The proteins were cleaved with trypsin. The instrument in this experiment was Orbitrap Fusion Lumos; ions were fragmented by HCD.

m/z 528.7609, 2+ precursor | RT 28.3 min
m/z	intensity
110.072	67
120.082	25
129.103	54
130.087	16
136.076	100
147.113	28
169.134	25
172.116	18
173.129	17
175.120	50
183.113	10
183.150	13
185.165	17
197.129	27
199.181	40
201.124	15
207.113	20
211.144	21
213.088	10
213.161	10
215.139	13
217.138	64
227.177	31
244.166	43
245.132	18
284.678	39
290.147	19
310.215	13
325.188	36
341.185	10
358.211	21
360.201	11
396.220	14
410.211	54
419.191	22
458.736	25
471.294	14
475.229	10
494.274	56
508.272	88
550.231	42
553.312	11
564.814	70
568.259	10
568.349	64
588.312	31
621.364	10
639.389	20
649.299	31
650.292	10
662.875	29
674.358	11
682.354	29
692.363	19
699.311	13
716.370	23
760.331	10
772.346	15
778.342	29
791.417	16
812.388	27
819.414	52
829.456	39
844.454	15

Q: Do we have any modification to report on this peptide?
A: No modification to report.

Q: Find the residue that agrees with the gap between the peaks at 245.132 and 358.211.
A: Taking the difference yields 113.079, in agreement with leucine or isoleucine (L/I), residue mass 113.084.

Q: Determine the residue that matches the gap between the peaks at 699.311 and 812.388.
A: Here the gap is 113.077, a match for leucine or isoleucine (L/I) with its residue mass of 113.084.

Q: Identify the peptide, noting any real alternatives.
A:
#1 MILMYEEK [very strong, 98%]

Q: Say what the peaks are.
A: y1-18 129.103, y1-17 130.087, Imm-Y 136.076, y1 147.113, a2 217.138, b2 245.132, b3 358.211, y4 568.259, y5 699.311, y6 812.388

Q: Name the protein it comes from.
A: Allograft inflammatory factor 1 (AIF1, P55008), residues 120 to 127.

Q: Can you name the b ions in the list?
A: b2 and b3.